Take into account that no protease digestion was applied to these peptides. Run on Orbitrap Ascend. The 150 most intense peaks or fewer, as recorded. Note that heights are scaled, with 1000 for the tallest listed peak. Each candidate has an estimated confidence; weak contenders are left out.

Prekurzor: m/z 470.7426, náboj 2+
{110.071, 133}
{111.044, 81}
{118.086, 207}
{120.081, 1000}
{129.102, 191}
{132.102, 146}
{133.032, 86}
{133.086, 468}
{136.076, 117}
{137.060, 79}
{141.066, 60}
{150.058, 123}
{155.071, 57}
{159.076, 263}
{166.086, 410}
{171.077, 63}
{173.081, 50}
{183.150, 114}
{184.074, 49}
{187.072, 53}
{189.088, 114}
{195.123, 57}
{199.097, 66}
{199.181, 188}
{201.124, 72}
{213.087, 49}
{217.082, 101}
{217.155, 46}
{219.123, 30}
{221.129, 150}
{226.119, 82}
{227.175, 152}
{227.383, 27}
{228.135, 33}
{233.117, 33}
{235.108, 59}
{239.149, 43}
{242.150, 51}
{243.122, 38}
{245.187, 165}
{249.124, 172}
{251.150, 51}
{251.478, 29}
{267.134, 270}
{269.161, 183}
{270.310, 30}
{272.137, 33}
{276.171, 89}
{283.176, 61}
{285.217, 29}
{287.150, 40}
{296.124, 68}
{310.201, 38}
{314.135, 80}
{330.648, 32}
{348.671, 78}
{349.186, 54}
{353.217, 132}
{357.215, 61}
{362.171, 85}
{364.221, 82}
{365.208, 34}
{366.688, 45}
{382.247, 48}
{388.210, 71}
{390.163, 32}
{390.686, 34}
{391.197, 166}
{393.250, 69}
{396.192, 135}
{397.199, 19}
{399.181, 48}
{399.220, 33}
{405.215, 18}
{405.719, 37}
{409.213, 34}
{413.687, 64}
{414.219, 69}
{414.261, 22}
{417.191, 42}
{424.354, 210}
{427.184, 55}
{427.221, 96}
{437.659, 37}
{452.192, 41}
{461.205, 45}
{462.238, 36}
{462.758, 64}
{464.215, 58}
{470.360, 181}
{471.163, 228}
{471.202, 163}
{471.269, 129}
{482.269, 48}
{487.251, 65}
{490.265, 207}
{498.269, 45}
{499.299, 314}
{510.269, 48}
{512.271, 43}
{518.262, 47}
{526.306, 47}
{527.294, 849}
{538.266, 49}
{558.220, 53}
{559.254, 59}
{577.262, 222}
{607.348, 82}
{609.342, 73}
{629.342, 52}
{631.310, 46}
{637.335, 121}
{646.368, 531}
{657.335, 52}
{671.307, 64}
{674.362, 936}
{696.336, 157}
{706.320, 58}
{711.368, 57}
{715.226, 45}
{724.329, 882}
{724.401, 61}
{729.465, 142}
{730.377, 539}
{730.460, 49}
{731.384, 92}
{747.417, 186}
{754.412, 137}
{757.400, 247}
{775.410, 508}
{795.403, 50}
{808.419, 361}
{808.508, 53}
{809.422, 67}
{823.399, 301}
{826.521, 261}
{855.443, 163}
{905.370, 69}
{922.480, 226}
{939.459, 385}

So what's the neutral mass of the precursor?
939.471 Da, from (m/z − 1.00728) × 2.

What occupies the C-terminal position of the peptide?
V, valine.

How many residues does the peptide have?
Its length is 8 residues.

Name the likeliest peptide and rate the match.
DAFKDFVV (0.98)

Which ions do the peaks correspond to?
118.09 y1; 217.16 y2; 364.22 y3; 607.35 y5; 754.41 y6; 187.07 b2; 462.24 b4; 577.26 b5; 724.33 b6; 823.40 b7; 808.42 y7-NH3; 559.25 b5-H2O; 706.32 b6-H2O; 159.08 a2; 696.34 a6; 795.40 a7; 362.17 internal DFV; 391.20 internal FKD; 490.27 internal KDFV; 538.27 internal FKDF; 120.08 Imm-F; 809.42 y7-NH3+i

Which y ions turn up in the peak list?
y1, y2, y3, y5 and y6.